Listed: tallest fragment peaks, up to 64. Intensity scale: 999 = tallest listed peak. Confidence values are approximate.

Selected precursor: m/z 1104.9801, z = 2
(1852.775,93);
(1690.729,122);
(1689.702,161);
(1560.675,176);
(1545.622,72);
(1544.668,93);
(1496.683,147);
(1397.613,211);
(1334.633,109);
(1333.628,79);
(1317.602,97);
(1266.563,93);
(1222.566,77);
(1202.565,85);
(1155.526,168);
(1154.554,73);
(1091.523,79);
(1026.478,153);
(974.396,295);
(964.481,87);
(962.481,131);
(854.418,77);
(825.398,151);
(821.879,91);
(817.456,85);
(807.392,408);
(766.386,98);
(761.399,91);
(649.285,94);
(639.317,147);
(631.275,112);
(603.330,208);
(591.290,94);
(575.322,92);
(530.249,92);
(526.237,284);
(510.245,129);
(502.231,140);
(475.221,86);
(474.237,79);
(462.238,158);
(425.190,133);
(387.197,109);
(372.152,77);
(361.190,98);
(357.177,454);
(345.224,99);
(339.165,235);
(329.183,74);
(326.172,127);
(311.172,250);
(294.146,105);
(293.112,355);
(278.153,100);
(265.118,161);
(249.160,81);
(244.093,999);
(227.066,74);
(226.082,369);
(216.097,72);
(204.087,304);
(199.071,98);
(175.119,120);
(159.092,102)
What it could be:
#1 ENIYEYNQESNWLTM(+15.99)MK [0.60]
#2 ENIYEYNQESNWLTMM(+15.99)K [0.40]
Too few site-determining ions to place the modification firmly.
Protein: Larval serum protein 1 alpha chain (Lsp1alpha, P11995) | Protein positions: 274-290 | Organism: Drosophila melanogaster
Labelled peaks, assuming the first:
| m/z | ion |
|---|---|
| 159.092 | immonium W |
| 216.097 | a2 |
| 226.082 | b2-H2O |
| 227.066 | b2-NH3 |
| 244.093 | b2 |
| 265.118 | internal YE-CO |
| 278.153 | y2 |
| 293.112 | internal YE |
| 329.183 | a3 |
| 339.165 | b3-H2O |
| 357.177 | b3 |
| 361.190 | y3-CH4SO |
| 372.152 | internal NQE |
| 425.190 | y3 |
| 462.238 | y4-CH4SO |
| 502.231 | b4-H2O |
| 526.237 | y4 |
| 575.322 | y5-CH4SO |
| 631.275 | b5-H2O |
| 639.317 | y5 |
| 649.285 | b5 |
| 761.399 | y6-CH4SO |
| 807.392 | y6-H2O |
| 825.398 | y6 |
| 962.481 | y8-CH4SO |
| 1026.478 | y8 |
| 1091.523 | y9-CH4SO |
| 1155.526 | y9 |
| 1266.563 | y10-NH3 |
| 1333.628 | y11-CH4SO |
| 1334.633 | y11-CH4SO 13C |
| 1397.613 | y11 |
| 1496.683 | y12-CH4SO |
| 1560.675 | y12 |
| 1689.702 | y13 |
| 1852.775 | y14 |

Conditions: The specimen is from Drosophila melanogaster. Sample conditions: material: larval hemolymph; genotype: fat body Mgat2-V5-TurboID (Golgi-targeted); treatment: wing disc ablation. Protease used: trypsin. Spectra were recorded on Q Exactive using HCD fragmentation.